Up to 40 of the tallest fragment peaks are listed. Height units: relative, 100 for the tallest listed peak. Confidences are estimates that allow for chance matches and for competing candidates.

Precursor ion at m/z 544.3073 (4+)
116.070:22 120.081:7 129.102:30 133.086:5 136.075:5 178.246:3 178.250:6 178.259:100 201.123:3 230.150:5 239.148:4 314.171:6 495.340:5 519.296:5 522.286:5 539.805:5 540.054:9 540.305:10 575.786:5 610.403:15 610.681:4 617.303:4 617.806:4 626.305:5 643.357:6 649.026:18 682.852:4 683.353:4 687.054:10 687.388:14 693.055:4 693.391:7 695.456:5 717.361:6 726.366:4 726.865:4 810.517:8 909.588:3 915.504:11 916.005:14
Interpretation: TKDTYRHTFTLSLPRLKP (90%)
Modifications: none | Elemental formula: C99H160N28O27 | Protein match: Macrophage colony-stimulating factor 1 receptor (CSF1R, P07333) | Precursor neutral mass: 2173.200 Da
Assigned peaks: y_1 (116.070); imm(F) (120.081); imm(Y) (136.075); b_2 (230.150); y_4-18 (495.340); precursor-18^4 (539.805); precursor-17^4 (540.054); precursor-17^4 isotope (540.305); b_9^2 (575.786); y_5 (610.403); y_15^3 (610.681); b_10-18^2 (617.303); b_10-18^2 isotope (617.806); b_10^2 (626.305); y_16^3 (649.026); b_11^2 (682.852); b_11^2 isotope (683.353); b_17^3 (687.054); b_17^3 isotope (687.388); b_12-18^2 (717.361); b_12^2 (726.366); b_12^2 isotope (726.865); y_7 (810.517)

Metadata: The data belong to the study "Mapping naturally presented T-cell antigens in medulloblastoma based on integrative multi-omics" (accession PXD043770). The sample derives from Homo sapiens. Experimental condition: material: brain tumor tissue; clinical group: medulloblastoma; extract: HLA class II immunoprecipitation (Tü39 and L243). Proteolytic digestion was not part of the sample preparation. Setup: Orbitrap Fusion Lumos, HCD.